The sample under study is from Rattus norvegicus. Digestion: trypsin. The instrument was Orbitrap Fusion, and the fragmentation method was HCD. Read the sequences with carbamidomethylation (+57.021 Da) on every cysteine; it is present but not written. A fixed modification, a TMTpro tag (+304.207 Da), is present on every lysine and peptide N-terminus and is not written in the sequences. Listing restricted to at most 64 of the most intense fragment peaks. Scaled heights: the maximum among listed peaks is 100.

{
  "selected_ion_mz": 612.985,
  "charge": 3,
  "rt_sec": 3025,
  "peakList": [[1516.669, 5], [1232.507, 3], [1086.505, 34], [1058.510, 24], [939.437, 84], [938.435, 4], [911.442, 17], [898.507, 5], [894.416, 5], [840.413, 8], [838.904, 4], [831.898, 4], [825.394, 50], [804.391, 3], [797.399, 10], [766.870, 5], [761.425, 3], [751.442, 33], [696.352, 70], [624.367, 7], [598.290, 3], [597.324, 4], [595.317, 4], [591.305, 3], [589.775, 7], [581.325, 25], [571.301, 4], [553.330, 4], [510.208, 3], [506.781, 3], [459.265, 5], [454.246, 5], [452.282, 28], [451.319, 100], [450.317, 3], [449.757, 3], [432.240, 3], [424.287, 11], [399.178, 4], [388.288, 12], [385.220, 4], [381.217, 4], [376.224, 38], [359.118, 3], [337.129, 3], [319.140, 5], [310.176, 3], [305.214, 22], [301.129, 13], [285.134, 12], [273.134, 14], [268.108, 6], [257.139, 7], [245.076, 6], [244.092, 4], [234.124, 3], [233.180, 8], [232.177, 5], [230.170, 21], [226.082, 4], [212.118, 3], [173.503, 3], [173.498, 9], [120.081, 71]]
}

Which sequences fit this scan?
{"FEDENFHYK": "99%"}

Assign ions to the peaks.
451.319 is y1, 939.437 is b5, 120.081 is imm(F), 696.352 is b3, 825.394 is b4, 376.224 is y3++, 1086.505 is b6, 751.442 is y3, 452.282 is b1, 581.325 is b2, 1058.510 is a6, 305.214 is tag ion, 911.442 is a5, 273.134 is internal-HY-CO, 301.129 is internal-HY, 285.134 is internal-FH, 424.287 is a1, 797.399 is a4, 257.139 is internal-FH-CO, 245.076 is internal-ED, 898.507 is y4, 226.082 is internal-EN-H2O, 553.330 is a2, 244.092 is internal-EN, 399.178 is internal-NFH, 571.301 is y6++, 359.118 is internal-DEN, 506.781 is y5++, 449.757 is y4++

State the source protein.
Peptidyl-prolyl cis-trans isomerase D (Ppid, Q6DGG0), residues 103 to 111; the same sequence is also encoded elsewhere (other genes: 3).

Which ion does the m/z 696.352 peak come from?
At m/z 696.352: b3, corresponding to the first 3 residues (FED), charge 1+.

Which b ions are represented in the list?
b1, b2, b3, b4, b5 and b6.